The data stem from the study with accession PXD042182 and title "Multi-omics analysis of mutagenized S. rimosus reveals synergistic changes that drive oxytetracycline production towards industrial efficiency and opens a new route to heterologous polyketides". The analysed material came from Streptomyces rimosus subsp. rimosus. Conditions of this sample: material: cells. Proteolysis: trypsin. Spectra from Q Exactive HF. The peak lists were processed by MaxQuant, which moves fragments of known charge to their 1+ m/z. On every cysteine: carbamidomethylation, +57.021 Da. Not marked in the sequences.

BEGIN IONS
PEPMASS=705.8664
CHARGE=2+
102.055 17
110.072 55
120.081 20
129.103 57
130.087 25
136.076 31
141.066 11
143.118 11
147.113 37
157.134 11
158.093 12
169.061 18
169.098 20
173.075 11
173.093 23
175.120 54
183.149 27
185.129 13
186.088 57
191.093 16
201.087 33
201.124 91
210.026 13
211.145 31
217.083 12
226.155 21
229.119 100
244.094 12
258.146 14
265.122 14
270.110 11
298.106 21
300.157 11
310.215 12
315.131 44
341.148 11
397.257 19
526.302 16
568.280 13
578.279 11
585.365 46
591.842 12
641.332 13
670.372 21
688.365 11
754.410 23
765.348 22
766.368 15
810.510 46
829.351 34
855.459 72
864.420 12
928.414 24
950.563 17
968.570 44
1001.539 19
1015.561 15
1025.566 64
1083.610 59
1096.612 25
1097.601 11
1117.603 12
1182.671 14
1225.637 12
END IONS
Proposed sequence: ANEAGITLDEHLK [confident, 99%]
Precursor mass error: +2.3 ppm
Bond coverage: 9 of 12
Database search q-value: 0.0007
Protein: Large ribosomal subunit protein uL10 (rplJ, A0ABY3Z5P5)
Organism: Streptomyces rimosus
Neutral mass: 1409.718 Da
Peptide ends: one end was not made by the enzyme
Stretches of unproven order: A1-N2, G5-I6, H11-L12
Assigned peaks:
102.06	imm E
110.07	imm H
129.10	y1-H2O
130.09	y1-NH3
147.11	y1
158.09	a2
169.06	b2-NH3
186.09	b2
298.11	b3-NH3
315.13	b3
397.26	y3
526.30	y4
641.33	y5
754.41	y6
855.46	y7
1025.57	y9
1096.61	y10
1225.64	y11